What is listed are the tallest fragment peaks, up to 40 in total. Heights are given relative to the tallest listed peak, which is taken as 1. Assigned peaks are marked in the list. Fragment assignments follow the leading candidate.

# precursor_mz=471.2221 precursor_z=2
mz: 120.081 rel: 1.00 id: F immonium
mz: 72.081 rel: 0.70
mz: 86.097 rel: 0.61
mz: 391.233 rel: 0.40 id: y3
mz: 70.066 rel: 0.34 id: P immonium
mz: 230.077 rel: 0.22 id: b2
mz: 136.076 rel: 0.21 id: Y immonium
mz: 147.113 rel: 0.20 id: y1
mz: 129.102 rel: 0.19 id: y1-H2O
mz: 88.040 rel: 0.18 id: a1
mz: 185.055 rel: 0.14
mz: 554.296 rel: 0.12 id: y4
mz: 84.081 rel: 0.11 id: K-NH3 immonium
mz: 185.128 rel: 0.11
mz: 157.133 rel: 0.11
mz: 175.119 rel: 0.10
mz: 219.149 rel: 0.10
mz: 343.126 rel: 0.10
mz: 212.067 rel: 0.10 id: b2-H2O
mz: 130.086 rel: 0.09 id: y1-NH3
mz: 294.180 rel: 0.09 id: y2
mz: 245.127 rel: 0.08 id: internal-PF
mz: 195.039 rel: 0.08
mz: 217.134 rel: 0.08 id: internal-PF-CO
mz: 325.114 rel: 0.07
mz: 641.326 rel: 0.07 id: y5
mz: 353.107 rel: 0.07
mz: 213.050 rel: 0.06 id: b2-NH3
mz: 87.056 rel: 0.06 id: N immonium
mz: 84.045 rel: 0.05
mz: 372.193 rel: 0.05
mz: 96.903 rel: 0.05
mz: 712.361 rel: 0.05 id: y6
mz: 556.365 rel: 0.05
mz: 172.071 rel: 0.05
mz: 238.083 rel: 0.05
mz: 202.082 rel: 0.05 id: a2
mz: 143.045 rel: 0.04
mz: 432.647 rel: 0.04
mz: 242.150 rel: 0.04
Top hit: DNASYPFK 0.99
Chemical formula: C43H60N10O14
Calculated monoisotopic mass: 940.4290 Da
Matched intensity: 58%
Bonds covered: 6 of 7
Protein: Bicarbonate-binding protein (NIES30_08905, A0A1U7J6Q7)
Protein positions: 348-355
Measured neutral mass: 940.430 Da

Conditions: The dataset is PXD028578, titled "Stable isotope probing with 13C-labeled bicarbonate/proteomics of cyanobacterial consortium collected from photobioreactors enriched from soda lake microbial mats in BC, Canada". The sample under study is from Phormidium sp. OSCR. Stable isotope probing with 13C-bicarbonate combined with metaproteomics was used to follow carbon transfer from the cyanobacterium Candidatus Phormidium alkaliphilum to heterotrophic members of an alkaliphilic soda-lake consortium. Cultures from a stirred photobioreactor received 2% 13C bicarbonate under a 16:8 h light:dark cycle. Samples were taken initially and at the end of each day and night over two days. Sample conditions: material: cell pellet; treatment: 13C-bicarbonate (2% 13C); setting: stirred photobioreactor, 16:8 h light:dark. Cleavage enzyme: trypsin. Tandem mass spectra were obtained on Q Exactive by means of HCD fragmentation.